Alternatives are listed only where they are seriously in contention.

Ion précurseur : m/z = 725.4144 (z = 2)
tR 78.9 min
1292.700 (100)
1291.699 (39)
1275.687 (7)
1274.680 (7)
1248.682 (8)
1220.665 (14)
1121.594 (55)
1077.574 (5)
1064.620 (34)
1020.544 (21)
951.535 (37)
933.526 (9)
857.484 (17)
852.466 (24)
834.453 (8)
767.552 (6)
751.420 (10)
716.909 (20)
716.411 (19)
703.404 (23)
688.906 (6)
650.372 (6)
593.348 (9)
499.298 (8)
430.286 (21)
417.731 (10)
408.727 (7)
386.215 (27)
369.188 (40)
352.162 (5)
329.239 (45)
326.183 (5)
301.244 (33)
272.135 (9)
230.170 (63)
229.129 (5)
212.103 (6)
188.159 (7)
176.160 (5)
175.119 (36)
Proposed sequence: [TMT6plex]-VTYGTTVIPNR (prob. 99%)
PTMs: a TMT 6/10/11-plex tag on the N-terminus; Chemical formula: C62[13C]4H109N16[15N]O19; Calculated mass: 1448.8190 Da; Share of listed intensity explained: 68%; Cleavages seen: 9 of 10; From protein: DNA-directed RNA polymerase subunit beta (rpoB, A0AAQ2MYH5); Species: Lacticaseibacillus rhamnosus; Neutral mass: 1448.814 Da; Stretches of unproven order: P9-N10
Fragment annotation: y1 at 175.119 | int PN at 212.103 | intact tag at 230.170 | y2-NH3 at 272.135 | a1 at 301.244 | b1 at 329.239 | y3-NH3 at 369.188 | y3 at 386.215 | b2 at 430.286 | y4 at 499.298 | b3 at 593.348 | b4 at 650.372 | precursor-H2O(2+) at 716.411 | precursor-NH3(2+) at 716.909 | b5 at 751.420 | b6-H2O at 834.453 | b6 at 852.466 | y8 at 857.484 | b7-H2O at 933.526 | b7 at 951.535 | y9 at 1020.544 | b8 at 1064.620 | y10 at 1121.594

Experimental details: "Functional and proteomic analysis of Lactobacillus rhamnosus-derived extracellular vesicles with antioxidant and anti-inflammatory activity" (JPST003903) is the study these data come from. The origin of the sample is Lacticaseibacillus rhamnosus. Sample details: strain: BS-Pro-8 (KCTC 15876BP); material: bacterial vesicles (extracellular vesicles and cell-derived vesicles, pooled); method: TMT 6-plex, nano-LC C18, Orbitrap Exploris 480; tmt channels: extracellular vesicles and cell-derived vesicles. Proteins were digested with trypsin. Fragmentation type: HCD.